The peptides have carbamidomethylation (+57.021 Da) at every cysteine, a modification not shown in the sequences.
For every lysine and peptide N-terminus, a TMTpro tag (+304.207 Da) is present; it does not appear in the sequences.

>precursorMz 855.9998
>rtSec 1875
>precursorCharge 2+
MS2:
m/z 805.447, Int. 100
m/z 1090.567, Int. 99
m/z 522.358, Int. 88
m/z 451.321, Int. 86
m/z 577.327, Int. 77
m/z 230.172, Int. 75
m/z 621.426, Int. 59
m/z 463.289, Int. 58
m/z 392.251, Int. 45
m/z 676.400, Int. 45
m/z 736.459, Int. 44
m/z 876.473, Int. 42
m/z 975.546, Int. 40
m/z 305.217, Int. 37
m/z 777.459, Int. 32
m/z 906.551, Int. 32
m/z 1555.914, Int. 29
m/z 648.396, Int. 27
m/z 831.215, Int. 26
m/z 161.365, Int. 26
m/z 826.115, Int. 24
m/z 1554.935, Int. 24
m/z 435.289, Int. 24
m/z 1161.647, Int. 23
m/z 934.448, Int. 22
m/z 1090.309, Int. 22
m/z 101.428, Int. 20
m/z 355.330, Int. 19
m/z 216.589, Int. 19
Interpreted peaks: y1 (451.32); y2 (522.36); y3 (621.43); y4 (736.46); y6 (906.55); b1 (392.25); b2 (463.29); b3 (577.33); b4 (676.40); b5 (805.45); b6 (876.47); b7 (975.55); b8 (1090.57); a2 (435.29); tag ion (305.22)
Proposed sequence: SANVEAVDVAK (99%)
Elemental formula: C62[13C]14H129N15[15N]4O24
Calculated mass: 1709.9809 Da
Mass error: +2.4 ppm
Bonds covered: 10 of 10
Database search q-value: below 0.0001
Source protein: Glycine dehydrogenase (decarboxylating), mitochondrial (Gldc, Q91W43)
Location: 878-888
Species: Mus musculus
Observed mass: 1709.985 Da
Residues the ladder does not order: none

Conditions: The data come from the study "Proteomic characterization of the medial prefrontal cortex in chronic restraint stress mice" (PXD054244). In terms of species, the sample is from Mus musculus. Recorded for this sample: material: medial prefrontal cortex. Digestion enzyme: trypsin. Analysis was carried out on Orbitrap Fusion Lumos.